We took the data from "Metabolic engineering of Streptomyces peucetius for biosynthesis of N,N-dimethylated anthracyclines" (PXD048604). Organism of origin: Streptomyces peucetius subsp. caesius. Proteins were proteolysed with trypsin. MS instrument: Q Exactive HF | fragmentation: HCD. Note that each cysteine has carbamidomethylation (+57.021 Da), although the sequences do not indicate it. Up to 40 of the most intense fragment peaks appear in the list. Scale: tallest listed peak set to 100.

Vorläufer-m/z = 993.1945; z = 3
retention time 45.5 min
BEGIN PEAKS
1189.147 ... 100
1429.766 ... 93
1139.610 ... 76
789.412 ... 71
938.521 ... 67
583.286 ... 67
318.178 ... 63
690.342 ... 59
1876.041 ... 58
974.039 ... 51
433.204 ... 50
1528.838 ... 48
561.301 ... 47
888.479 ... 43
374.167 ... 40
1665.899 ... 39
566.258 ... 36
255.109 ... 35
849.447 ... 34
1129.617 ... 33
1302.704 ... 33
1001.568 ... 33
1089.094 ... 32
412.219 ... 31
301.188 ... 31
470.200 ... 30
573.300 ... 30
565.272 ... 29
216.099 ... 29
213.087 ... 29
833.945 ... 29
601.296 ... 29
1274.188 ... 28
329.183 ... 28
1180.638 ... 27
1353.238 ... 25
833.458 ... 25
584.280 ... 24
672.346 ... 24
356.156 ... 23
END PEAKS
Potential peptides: {"GSQTGGIVTTEAPIHVSNVQLVVEKDGNK": "99%"}
Theoretical neutral mass: 2976.5516 Da | Precursor error: +3.4 ppm | Share of listed intensity explained: 84% | Cleavages seen: 19 of 28 | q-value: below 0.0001 | Precursor neutral mass: 2976.562 Da | Order taken from the database: G1-Q3, G6-I7, T10-E11, P13-I14, S17-V19, G27-K29
Fragment annotation: 318.178 (y3), 433.204 (y4), 561.301 (y5), 690.342 (y6), 789.412 (y7), 888.479 (y8), 1001.568 (y9), 1129.617 (y10), 1429.766 (y13), 1528.838 (y14), 1665.899 (y15), 833.458 (y15^2+), 1876.041 (y17), 938.521 (y17^2+), 974.039 (y18^2+), 1089.094 (y20^2+), 1139.610 (y21^2+), 1189.147 (y22^2+), 1274.188 (y24^2+), 1302.704 (y25^2+), 1353.238 (y26^2+), 374.167 (b4), 601.296 (b7), 1180.638 (y22-NH3^2+), 255.109 (b3-H2O), 356.156 (b4-H2O), 470.200 (b6-H2O), 583.286 (b7-H2O), 573.300 (a7), 216.099 (int SQ), 329.183 (int TGGI)